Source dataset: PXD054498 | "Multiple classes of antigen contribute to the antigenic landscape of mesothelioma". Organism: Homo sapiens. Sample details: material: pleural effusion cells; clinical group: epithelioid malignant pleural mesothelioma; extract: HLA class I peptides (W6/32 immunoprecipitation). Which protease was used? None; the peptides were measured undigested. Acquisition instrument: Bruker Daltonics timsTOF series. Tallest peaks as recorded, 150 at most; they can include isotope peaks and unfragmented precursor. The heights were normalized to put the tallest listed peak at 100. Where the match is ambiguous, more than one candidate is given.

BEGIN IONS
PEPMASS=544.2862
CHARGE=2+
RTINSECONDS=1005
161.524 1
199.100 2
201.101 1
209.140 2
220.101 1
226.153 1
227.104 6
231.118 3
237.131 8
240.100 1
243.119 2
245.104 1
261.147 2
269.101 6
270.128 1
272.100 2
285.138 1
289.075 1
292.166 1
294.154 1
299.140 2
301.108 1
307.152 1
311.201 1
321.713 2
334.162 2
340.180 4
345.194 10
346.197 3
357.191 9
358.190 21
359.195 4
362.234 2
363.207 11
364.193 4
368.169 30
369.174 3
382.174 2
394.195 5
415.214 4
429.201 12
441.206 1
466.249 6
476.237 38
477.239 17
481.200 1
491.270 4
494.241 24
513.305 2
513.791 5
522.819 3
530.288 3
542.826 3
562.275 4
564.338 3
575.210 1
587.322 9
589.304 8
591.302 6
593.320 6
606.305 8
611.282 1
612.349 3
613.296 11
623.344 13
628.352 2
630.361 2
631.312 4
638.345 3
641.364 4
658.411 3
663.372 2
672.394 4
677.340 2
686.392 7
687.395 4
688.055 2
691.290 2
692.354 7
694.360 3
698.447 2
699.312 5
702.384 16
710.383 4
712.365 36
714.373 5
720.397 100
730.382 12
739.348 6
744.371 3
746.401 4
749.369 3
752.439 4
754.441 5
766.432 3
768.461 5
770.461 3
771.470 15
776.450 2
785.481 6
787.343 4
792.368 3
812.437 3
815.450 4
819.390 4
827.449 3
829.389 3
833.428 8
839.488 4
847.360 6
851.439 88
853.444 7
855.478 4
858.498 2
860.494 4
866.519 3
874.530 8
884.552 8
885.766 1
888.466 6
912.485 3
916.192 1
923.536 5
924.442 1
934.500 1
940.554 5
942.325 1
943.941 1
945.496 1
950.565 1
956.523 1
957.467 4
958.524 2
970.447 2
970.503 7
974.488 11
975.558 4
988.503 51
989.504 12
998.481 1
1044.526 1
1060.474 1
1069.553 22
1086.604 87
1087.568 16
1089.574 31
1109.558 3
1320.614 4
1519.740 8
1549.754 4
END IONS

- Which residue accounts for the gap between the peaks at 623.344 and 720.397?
  Taking the difference yields 97.053, in agreement with proline (P), residue mass 97.053.

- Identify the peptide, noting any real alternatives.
  VHMPKHPEL
P(correct): 99%
Other contenders: none in contention

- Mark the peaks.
  209.14 a2, 226.15 internal PK, 227.10 internal PE, 237.13 b2, 261.15 y2, 269.10 internal HM, 340.18 a3, 357.19 b6-NH3++, 358.19 y3, 359.20 y3 iso1, 363.21 internal PKH, 368.17 b3, 369.17 b3 iso1, 477.24 y4-H2O, 589.30 internal PKHPE, 593.32 b5, 606.31 y5-NH3, 623.34 y5, 702.38 y6-H2O, 712.37 b6-H2O, 720.40 y6, 730.38 b6, 827.45 b7, 833.43 y7-H2O, 851.44 y7, 970.50 y8-H2O, 988.50 y8, 989.50 y8 iso1, 1087.57 parent

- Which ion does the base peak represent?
  Assignment for m/z 720.397: y6, i.e. the last 6 residues (PKHPEL), charge 1+.

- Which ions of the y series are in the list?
  y2, y3, y5, y6, y7 and y8.

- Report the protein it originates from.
  Putative ribosomal protein eS10-like (RPS10P5, Q9NQ39), residues 27 to 35; it is shared, with other genes numbering 1.

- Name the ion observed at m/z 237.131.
  The peak at m/z 237.131 comes from b2, that is, the first 2 residues (VH), charge 1+.